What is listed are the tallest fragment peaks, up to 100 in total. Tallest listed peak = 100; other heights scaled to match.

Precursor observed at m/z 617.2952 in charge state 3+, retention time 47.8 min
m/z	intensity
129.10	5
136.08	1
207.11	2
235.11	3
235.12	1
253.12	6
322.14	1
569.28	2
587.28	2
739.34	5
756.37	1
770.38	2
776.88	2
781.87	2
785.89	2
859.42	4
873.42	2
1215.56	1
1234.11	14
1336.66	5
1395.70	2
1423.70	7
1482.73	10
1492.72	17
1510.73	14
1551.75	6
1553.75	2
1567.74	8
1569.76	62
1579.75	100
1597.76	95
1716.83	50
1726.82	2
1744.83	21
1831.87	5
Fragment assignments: 253.12 is y2, 739.34 is b7, 1336.66 is b13, 1423.70 is b14, 1510.73 is b15, 1597.76 is b16, 1744.83 is b17, 235.11 is y2-H2O, 322.14 is y3-H2O, 1492.72 is b15-H2O, 1579.75 is b16-H2O, 1726.82 is b17-H2O, 1395.70 is a14, 1482.73 is a15, 1569.76 is a16, 1716.83 is a17, 136.08 is Imm-Y
Top hit: SRSYTSGPGSRISSSSFS (90%)
Chemical formula: C76H120N24O30; Share of listed intensity explained: 87%; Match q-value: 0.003; Protein match: Keratin, type II cytoskeletal 8 (KRT8, P05787); Position in protein: 22-39; Taxon: Homo sapiens; Neutral mass: 1848.864 Da; Order not shown by the fragments: S1-G7, P8-S13

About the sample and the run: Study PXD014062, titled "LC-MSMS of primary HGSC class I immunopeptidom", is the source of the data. The sample under study is from Homo sapiens. Digestion: none; peptides measured without protease treatment. For these measurements the instrument was Q Exactive HF.